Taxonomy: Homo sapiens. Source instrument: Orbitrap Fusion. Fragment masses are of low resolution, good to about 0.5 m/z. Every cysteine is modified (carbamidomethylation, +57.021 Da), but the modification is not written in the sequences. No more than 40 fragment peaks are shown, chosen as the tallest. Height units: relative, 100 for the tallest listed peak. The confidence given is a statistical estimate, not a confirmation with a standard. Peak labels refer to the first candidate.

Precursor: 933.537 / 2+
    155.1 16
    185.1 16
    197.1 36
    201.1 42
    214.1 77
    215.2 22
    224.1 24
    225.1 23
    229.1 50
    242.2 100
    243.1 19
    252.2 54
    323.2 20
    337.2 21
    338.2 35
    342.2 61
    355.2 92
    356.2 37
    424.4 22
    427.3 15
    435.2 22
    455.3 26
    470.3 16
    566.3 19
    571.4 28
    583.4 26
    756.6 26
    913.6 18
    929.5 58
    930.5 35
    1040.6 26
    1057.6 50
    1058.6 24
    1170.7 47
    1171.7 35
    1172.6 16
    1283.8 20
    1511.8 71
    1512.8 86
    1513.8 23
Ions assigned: 155.1 [y(1)+ +K(+8)] | 252.2 [y(2)+ +P] | 323.2 [y(3)+ +A] | 424.4 [y(4)+ +T] | 571.4 [y(5)+ +F] | 929.5 [y(9)+] | 1057.6 [y(10)+ +Q] | 1170.7 [y(11)+ +L] | 1283.8 [y(12)+ +L] | 1511.8 [y(14)+ +PM] | 756.6 [y(14)++] | 242.2 [b(2)+ +QL] | 355.2 [b(3)+ +L] | 583.4 [b(5)+ +PM] | 1040.6 [y(10)-NH3+] | 224.1 [b(2)-H2O+] | 337.2 [b(3)-H2O+] | 338.2 [b(3)-NH3+] | 435.2 [b(4)-NH3+] | 566.3 [b(5)-NH3+] | 214.1 [a(2)+] | 930.5 [y(9)+ M+1] | 1058.6 [y(10)+ M+1] | 1171.7 [y(11)+ M+1]
Shortlist:
1) QLLPMLLQGTSIFTAPK(+8), probability 0.99
Calculated mass: 1865.0576 Da
Protein match: Helicase MOV-10 (MOV10, Q9HCE1)